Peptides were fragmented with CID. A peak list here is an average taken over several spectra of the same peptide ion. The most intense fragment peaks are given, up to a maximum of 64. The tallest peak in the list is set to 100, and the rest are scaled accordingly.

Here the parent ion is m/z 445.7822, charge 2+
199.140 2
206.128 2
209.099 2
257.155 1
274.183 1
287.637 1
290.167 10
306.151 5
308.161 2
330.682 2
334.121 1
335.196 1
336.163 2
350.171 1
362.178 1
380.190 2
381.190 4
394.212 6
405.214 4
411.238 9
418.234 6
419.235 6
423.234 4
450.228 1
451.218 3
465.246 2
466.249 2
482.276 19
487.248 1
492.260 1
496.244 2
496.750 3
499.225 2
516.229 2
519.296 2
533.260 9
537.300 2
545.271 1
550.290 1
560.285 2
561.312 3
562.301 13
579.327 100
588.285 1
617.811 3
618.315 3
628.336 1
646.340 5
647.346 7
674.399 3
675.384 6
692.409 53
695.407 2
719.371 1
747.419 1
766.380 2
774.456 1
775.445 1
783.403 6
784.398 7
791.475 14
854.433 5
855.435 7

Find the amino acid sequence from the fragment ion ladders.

Precursor: m/z 445.7822; charge: 2+; neutral mass: 889.550 Da.

The y series goes from the C-terminus, and its starting value is water plus a proton (19.018):
y2 274.183: +255.165 = perhaps R + V (order unknown)
y3 411.238: +137.055 = H
y4 482.276: +71.038 = A
y5 579.327: +97.051 = P
y6 692.409: +113.082 = L/I
y7 791.475: +99.066 = V
From the last y ion to the whole peptide (MH+): 99.08 = V

Sequence with mass gaps: VVLPAH{255.165}. Each L may be isoleucine.

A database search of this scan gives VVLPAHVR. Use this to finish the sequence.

The gap of 255.165 is VR, calculated 255.170.
Whole peptide: calculated 889.550 Da, measured 889.550.

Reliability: 99%
Marked peaks: 199.140: b2, 209.099: int(AH), 257.155: y2-NH3, 274.183: y2, 290.167: y5++, 306.151: int(PAH), 308.161: int(AHV), 394.212: y3-NH3, 405.214: int(PAHV), 411.238: y3, 419.235: int(LPAH), 465.246: y4-NH3, 482.276: y4, 562.301: y5-NH3, 579.327: y5, 675.384: y6-NH3, 692.409: y6, 774.456: y7-NH3, 791.475: y7